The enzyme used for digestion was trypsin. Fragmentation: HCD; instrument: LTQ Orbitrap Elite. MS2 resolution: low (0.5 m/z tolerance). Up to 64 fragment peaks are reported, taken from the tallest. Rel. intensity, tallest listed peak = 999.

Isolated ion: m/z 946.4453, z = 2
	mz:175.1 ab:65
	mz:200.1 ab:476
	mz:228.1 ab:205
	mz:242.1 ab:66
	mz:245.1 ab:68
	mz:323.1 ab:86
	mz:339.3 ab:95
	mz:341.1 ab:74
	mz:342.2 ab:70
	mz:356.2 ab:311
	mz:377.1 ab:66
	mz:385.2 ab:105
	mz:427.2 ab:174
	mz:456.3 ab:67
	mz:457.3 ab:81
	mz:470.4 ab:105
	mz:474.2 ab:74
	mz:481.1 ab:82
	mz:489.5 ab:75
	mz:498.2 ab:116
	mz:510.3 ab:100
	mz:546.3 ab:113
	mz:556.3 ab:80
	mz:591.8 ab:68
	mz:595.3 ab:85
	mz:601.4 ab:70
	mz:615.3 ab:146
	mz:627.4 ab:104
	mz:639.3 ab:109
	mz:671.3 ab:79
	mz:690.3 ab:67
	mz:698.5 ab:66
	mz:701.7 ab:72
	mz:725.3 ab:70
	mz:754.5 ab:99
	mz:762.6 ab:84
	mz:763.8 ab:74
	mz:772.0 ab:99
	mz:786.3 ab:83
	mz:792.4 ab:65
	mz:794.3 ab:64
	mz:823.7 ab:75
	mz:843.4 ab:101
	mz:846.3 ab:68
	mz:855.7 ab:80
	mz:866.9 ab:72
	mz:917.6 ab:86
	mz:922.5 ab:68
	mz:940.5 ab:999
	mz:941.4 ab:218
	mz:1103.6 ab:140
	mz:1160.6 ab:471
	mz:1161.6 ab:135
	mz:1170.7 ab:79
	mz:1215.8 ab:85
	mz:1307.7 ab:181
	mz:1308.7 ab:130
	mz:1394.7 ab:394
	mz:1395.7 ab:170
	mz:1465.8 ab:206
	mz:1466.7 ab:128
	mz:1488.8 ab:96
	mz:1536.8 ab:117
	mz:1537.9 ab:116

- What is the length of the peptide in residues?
  Length: 17 residues.

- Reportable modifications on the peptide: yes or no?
  No, there is none to report.

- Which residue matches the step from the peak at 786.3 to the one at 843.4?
  A gap of 57.1 fits glycine (G), residue mass 57.0.

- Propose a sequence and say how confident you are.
  NIQAASFGYPGFEDTFK
Estimated confidence: 99%
Runners-up: none

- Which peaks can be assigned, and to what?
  {"a2": 200.1, "b2": 228.1, "b3-NH3": 339.3, "b3": 356.2, "b4": 427.2, "a5": 470.4, "b5": 498.2, "y4": 510.3, "y5": 639.3, "y6": 786.3, "y7": 843.4, "y8-H2O": 922.5, "y8": 940.5, "y8 iso1": 941.4, "y9": 1103.6, "y10": 1160.6, "y10 iso1": 1161.6, "y11": 1307.7, "y11 iso1": 1308.7, "y12": 1394.7, "y12 iso1": 1395.7, "y13": 1465.8, "y13 iso1": 1466.7, "y14": 1536.8, "y14 iso1": 1537.9}

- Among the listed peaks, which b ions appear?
  b2, b3, b4 and b5.

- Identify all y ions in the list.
  y4, y5, y6, y7, y8, y9, y10, y11, y12, y13 and y14.

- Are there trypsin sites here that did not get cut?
  It has none.

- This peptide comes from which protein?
  Extracellular solute-binding protein family 1 (Ccel_0145, B8I4H9, Ruminiclostridium cellulolyticum), residues 435 to 451.